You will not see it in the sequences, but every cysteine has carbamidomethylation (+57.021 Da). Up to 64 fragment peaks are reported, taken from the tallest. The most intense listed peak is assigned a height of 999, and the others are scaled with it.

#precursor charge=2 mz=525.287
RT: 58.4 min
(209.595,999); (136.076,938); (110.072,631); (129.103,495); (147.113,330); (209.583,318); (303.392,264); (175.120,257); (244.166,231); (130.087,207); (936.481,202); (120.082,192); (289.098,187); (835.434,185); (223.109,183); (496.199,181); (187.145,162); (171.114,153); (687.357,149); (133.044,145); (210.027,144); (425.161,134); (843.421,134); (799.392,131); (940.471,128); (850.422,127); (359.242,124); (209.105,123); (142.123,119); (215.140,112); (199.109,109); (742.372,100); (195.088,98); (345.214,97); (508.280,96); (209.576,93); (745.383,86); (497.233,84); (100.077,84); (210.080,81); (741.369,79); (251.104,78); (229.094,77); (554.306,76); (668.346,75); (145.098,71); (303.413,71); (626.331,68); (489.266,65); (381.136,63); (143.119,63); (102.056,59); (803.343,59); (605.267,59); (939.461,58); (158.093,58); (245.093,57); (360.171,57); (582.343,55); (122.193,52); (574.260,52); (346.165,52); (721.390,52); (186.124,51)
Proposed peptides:
1) ITNNVYTPK | 99%
Theoretical neutral mass: 1048.5553 Da
Matched intensity: 31%
Bonds covered: 7 of 8
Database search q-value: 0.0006
Protein match: Uncharacterized protein (Dmel\CG8543, Q9VS75)
Position in protein: 83-91
Species: Drosophila melanogaster
Precursor neutral mass: 1048.559 Da
Order taken from the database: N4-V5
Matched peaks:
(209.595,999) ?; (136.076,938) imm(Y); (110.072,631) ?; (129.103,495) y1-H2O; (147.113,330) y1; (209.583,318) ?; (303.392,264) ?; (175.120,257) ?; (244.166,231) y2; (130.087,207) y1-NH3; (936.481,202) y8; (120.082,192) ?; (289.098,187) ?; (835.434,185) y7; (223.109,183) ?; (496.199,181) ?; (187.145,162) a2; (171.114,153) ?; (687.357,149) ?; (133.044,145) ?; (210.027,144) ?; (425.161,134) ?; (843.421,134) ?; (799.392,131) ?; (940.471,128) ?; (850.422,127) ?; (359.242,124) ?; (209.105,123) ?; (142.123,119) ?; (215.140,112) b2; (199.109,109) ?; (742.372,100) ?; (195.088,98) ?; (345.214,97) y3; (508.280,96) y4; (209.576,93) ?; (745.383,86) ?; (497.233,84) ?; (100.077,84) ?; (210.080,81) ?; (741.369,79) ?; (251.104,78) ?; (229.094,77) ?; (554.306,76) ?; (668.346,75) ?; (145.098,71) ?; (303.413,71) ?; (626.331,68) ?; (489.266,65) ?; (381.136,63) ?; (143.119,63) ?; (102.056,59) ?; (803.343,59) ?; (605.267,59) ?; (939.461,58) ?; (158.093,58) ?; (245.093,57) ?; (360.171,57) ?; (582.343,55) ?; (122.193,52) ?; (574.260,52) ?; (346.165,52) ?; (721.390,52) y6; (186.124,51) ?

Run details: The specimen is from Drosophila melanogaster. Protease for the digest: trypsin. Ion dissociation was performed by HCD.